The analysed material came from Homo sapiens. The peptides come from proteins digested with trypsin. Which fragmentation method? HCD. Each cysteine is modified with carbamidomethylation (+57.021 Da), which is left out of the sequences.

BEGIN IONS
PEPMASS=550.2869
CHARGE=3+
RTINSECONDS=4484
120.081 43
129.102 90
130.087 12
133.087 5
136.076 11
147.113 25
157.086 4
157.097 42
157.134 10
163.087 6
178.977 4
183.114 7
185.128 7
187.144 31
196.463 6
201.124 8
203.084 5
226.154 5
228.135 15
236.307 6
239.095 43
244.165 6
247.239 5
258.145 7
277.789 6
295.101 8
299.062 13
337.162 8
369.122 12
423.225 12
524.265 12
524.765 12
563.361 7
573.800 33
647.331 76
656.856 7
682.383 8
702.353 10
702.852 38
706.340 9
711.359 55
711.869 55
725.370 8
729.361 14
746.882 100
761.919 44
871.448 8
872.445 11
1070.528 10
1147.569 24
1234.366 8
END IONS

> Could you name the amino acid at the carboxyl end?
The residue is lysine (K).

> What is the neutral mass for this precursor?
Using (m/z − 1.00728) × 3, the mass is 1647.839 Da.

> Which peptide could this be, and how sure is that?
(+43.01)-LAQFVARNGPEFEK
ID confidence: 0.99

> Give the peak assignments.
mz,ion
147.11,y(1) +K
423.23,y(3) +FE
706.34,y(6) +GPE
524.27,y(9)++ +ARN
573.80,y(10)++ +V
647.33,y(11)++ +F
711.36,y(12)++ +Q
746.88,y(13)++ +A
157.10,b(1) +(+43.01)-L
228.14,b(2) +A
130.09,y(1)-NH3
258.15,y(2)-H2O
702.35,y(12)-H2O++
702.85,y(12)-NH3++
129.10,a(1)
120.08,immonium F
524.77,y(9)++ iso1

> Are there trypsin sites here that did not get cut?
1, on the C-terminal side of R7.